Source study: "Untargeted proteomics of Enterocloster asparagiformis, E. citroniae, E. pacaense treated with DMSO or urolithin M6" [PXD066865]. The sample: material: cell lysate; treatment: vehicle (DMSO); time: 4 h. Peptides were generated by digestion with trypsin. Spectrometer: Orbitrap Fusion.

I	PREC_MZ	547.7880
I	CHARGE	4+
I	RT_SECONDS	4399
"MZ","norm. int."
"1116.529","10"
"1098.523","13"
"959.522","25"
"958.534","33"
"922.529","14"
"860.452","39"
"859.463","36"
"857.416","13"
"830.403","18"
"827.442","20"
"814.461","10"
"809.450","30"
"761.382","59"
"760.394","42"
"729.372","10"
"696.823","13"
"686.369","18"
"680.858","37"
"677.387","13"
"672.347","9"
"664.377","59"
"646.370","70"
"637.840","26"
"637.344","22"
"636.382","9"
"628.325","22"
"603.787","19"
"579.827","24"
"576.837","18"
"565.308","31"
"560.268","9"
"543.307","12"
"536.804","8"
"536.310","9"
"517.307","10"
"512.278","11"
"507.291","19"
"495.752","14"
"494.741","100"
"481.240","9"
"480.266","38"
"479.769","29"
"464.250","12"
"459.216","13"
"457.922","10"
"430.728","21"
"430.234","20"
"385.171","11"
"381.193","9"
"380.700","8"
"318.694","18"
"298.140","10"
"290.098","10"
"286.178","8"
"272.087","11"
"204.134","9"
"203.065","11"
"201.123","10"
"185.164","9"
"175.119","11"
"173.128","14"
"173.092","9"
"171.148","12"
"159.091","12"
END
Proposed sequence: VLHGGTVYSDSIVVNEDVKR picked at isotope +1
How sure: 0.90
Formula: C95H155N27O32 | Explained intensity: 46%
Matched peaks: int(TV-CO) = 173.128; y1+ = 175.119; a2+ = 185.164; int(TV) = 201.123; int(SD) = 203.065; int(SDS-H2O) = 272.087; int(SDS) = 290.098; y6++ = 380.700; y7++ = 430.234; y8++ = 479.769; y4+ = 517.307; y9++ = 536.310; b6+ = 565.308; y10++ = 579.827; a7+ = 636.382; y11++ = 637.344; y11++ isotope = 637.840; b7-H2O+ = 646.370; b7+ = 664.377; y12-NH3++ = 672.347; y12++ = 680.858; y6+ = 760.394; b8+ = 827.442; y7+ = 859.463; y8+ = 958.534; b11-H2O+ = 1098.523; b11+ = 1116.529